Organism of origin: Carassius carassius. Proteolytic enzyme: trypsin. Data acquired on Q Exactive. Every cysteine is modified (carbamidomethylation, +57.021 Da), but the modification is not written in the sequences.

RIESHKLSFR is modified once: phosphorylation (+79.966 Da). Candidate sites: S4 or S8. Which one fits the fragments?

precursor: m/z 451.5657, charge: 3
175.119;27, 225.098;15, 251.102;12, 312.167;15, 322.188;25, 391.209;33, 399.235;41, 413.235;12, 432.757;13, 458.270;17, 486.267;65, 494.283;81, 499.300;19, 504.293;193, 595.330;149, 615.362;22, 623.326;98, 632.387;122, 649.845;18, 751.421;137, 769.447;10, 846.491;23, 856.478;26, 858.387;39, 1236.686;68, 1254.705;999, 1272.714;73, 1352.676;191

The site is S8, and the peptide is written RIESHKLS(ph)FR. There is a fit between b(4) at 486.267, b(5) at 623.326 and b(6) at 751.421 and S8, and none between b(4) at 486.267, b(5) at 623.326 and b(6) at 751.421 and S4.

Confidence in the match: 0.99
Peak assignments: 175.119: y(1) | 322.188: y(2) | 399.235: b(3) | 486.267: b(4) | 623.326: b(5) | 312.167: b(5)²⁺ | 751.421: b(6) | 432.757: b(7)²⁺ | 391.209: y(3)-H3PO4 | 504.293: y(4)-H3PO4 | 632.387: y(5)-H3PO4 | 769.447: y(6)-H3PO4 | 856.478: y(7)-H3PO4 | 846.491: b(7)-H2O | 458.270: a(4) | 595.330: a(5) | 1352.676: precursor